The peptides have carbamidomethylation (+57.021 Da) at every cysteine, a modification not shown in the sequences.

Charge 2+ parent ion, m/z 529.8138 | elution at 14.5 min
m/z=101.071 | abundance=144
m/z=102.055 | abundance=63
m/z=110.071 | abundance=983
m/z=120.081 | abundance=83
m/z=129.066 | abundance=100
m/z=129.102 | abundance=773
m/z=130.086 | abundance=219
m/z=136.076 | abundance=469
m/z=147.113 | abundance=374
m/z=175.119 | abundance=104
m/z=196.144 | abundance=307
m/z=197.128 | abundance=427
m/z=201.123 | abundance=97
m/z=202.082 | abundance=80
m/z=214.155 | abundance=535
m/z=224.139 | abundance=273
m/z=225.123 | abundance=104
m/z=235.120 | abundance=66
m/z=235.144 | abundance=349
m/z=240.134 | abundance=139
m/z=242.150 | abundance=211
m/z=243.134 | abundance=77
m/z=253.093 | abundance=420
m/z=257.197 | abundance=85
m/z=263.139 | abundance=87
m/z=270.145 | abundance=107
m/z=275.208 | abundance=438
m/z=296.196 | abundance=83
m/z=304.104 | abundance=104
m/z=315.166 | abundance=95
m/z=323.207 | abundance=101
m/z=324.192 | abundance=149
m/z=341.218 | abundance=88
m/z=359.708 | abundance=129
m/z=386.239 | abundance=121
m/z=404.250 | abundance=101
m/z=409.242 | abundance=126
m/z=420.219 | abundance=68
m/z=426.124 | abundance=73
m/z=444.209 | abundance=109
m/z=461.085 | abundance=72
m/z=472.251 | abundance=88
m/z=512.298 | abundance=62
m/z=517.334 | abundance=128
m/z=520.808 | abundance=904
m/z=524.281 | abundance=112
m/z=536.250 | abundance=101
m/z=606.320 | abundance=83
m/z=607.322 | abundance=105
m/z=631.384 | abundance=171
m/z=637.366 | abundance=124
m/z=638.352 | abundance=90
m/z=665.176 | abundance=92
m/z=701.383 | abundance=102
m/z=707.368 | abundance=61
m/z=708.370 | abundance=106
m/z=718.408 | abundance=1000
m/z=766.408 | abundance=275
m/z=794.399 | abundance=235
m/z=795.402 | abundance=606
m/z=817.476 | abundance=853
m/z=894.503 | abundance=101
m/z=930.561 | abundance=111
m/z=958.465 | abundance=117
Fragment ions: y(1) +K 147.113, y(2) +K 275.208, y(3) +E 404.250, y(4) +L 517.334, y(6) +SN 718.408, y(6)^2 359.708, y(7) +V 817.476, y(7)^2 409.242, y(8) +L 930.561, b(2) +QL 242.150, b(3) +V 341.218, y(1)-18 129.102, y(1)-17 130.086, y(2)-18 257.197, y(3)-18 386.239, y(6)-17 701.383, b(2)-18 224.139, b(2)-17 225.123, b(3)-18 323.207, b(3)-17 324.192, b(5)-18 524.281, b(6)-18 637.366, b(6)-17 638.352, b(7)-18 766.408, b(8)-18 894.503, a(1) 101.071, a(2) 214.155, parent-18^2 520.808, SN internal 202.082, LE internal 243.134, SNL internal 315.166, SNLE internal 444.209, imm(E) 102.055
Potential peptides:
#1 QLVSNLEKK, firm
PTMs: none
Formula: C46H83N13O15
Monoisotopic mass: 1057.6132 Da
Explained intensity: 58%
Bond coverage: 7 of 8
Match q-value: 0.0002
From protein: Myosin-11 (MYH11, P35749)
Protein positions: 1441-1449
Organism: Homo sapiens
Measured neutral mass: 1057.613 Da
Residues whose order the peaks leave open: S4-N5
Likely co-fragmented peptide: VYSTSVTGSR/2 at m/z 528.77, with y(1) 175.119, b(2) 263.139, y(4) 420.219, y(6) 606.320, y(7) 707.368, y(8) 794.399

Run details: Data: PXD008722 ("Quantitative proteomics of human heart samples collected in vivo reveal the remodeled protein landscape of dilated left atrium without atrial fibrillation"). The sample was prepared from Homo sapiens. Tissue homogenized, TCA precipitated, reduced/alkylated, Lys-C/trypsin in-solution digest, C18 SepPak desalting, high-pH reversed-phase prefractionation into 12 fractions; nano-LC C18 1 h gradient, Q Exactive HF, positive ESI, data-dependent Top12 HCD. Conditions of this sample: material: right atrium biopsy; clinical group: mitral valve regurgitation; fraction: 2. The protease used was trypsin. The fragments were produced by HCD.